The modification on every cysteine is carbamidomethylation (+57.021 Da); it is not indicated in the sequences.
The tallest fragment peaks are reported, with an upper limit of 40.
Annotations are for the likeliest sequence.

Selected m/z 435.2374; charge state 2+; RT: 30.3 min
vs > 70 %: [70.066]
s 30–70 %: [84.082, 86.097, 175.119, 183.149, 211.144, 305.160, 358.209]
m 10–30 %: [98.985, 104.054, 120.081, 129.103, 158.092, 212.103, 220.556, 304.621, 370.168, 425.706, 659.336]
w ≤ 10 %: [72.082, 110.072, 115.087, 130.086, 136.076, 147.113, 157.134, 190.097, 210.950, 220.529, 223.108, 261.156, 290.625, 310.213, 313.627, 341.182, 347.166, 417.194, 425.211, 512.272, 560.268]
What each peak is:
immonium P 70.066
immonium V 72.082
immonium K-NH3 84.082
immonium L/I 86.097
y1-H2O+ 129.103
y1-NH3+ 130.086
y1+ 147.113
a2+ 183.149
b2+ 211.144
int. PN 212.103
y2+ 261.156
b3+ 310.213
y3-NH3+ 341.182
y3+ 358.209
b5+ 512.272
y5+ 560.268
y6+ 659.336
Ranked matches:
  PLVSDPNK (strong, 90%)
Formula: C38H64N10O13
Intensity explained: 57%
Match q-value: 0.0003
Species: Drosophila melanogaster
Measured neutral mass: 868.460 Da
Stretches of unproven order: P1-L2, S4-D5

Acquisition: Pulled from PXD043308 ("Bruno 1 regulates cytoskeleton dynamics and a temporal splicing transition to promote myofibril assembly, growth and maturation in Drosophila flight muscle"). Species of origin: Drosophila melanogaster. Sample conditions: material: flight muscle. Enzymatic digestion was performed using trypsin. Which instrument and fragmentation? Q Exactive HF and HCD.